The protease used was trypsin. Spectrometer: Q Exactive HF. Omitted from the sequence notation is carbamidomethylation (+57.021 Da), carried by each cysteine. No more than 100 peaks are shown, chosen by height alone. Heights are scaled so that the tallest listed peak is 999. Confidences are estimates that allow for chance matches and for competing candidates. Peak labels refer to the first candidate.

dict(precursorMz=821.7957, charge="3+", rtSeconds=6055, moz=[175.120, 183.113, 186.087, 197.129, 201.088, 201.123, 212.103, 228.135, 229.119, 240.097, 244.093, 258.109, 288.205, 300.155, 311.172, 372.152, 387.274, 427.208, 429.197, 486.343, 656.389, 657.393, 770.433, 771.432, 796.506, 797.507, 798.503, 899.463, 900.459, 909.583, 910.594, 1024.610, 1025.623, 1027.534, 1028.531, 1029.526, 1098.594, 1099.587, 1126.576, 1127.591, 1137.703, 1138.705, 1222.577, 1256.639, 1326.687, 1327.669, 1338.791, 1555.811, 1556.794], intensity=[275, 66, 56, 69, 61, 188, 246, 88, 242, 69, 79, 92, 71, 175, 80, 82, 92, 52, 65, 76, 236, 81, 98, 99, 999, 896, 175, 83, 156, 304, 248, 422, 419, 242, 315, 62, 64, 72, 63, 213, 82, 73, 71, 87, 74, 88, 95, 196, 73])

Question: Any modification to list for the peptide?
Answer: None.

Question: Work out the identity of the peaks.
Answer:
175.12,y1
288.21,y2
387.27,y3
486.34,y4
796.51,y7
909.58,y8
1024.61,y9
1137.70,y10
656.39,b5
770.43,b6
899.46,b7
1027.53,b8
1326.69,b11
183.11,VT-H2O internal
201.09,EA internal
201.12,VT internal
212.10,PN internal
228.14,LN internal
229.12,VE internal
240.10,EQ-H2O internal
244.09,NE internal
258.11,EQ internal
300.16,VEA internal
311.17,PNV internal
372.15,NEQ internal
429.20,EALD internal
657.39,b5 M+1
797.51,y7 M+1
798.50,y7 M+2
910.59,y8 M+1
1138.71,y10 M+1

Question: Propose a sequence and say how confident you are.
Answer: RVTWLNEQVEALDLPNVVVLR - firm

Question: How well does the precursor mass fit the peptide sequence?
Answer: A theoretical m/z of 821.7955 puts the error at +0.3 ppm.

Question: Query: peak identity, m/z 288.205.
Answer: The ion observed at m/z 288.205 is y2. It represents the last 2 residues (LR), charge 1+.

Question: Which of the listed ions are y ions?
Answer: y1, y2, y3, y4, y7, y8, y9 and y10.